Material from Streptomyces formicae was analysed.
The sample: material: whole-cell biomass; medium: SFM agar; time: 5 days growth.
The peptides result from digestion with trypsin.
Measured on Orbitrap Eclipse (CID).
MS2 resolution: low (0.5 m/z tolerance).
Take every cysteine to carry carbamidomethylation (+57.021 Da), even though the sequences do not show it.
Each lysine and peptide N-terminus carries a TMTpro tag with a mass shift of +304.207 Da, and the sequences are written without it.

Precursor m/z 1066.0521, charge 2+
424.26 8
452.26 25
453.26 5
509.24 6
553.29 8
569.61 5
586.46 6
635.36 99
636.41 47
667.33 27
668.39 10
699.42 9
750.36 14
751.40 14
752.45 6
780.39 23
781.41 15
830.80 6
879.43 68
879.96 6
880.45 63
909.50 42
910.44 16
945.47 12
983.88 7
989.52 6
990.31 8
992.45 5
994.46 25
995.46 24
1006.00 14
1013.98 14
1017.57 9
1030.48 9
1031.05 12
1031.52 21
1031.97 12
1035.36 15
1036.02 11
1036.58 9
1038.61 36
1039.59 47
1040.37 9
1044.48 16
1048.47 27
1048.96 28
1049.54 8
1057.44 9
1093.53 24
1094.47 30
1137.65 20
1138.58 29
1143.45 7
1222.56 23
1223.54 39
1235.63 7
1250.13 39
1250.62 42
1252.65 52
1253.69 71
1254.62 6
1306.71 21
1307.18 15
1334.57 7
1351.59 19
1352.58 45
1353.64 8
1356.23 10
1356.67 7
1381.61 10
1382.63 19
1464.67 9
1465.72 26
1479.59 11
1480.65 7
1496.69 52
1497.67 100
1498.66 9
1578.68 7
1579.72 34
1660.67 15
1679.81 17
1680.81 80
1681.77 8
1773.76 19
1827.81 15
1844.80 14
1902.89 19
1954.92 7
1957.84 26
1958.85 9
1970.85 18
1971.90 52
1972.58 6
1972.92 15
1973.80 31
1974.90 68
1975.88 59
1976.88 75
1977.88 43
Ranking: {"FTNLEEVDEDYIALR": "99%"}
Calculated mass: 2130.0806 Da
Mass error: +4.3 ppm
Intensity explained: 31%
Cleavages seen: 10 of 14
Source protein: Putative cytochrome P450 hydroxylase (KY5_2597, A0A291Q7Z9)
Residues: 78-92
Protein's organism: Streptomyces formicae
Neutral mass: 2130.090 Da
Order taken from the database: Y11-R15
What each peak is: 424.26 a1; 452.26 b1; 453.26 b1 13C; 553.29 b2; 635.36 y5; 636.41 y5 13C; 667.33 b3; 668.39 b3 13C; 750.36 y6; 780.39 b4; 879.43 y7; 909.50 b5; 910.44 b5 13C; 994.46 y8; 1038.61 b6; 1093.53 y9; 1137.65 b7; 1222.56 y10; 1235.63 b8-NH3; 1252.65 b8; 1334.57 y11-NH3; 1351.59 y11; 1381.61 b9; 1464.67 y12; 1479.59 b10-NH3; 1480.65 b10-NH3 13C; 1496.69 b10; 1578.68 y13; 1679.81 y14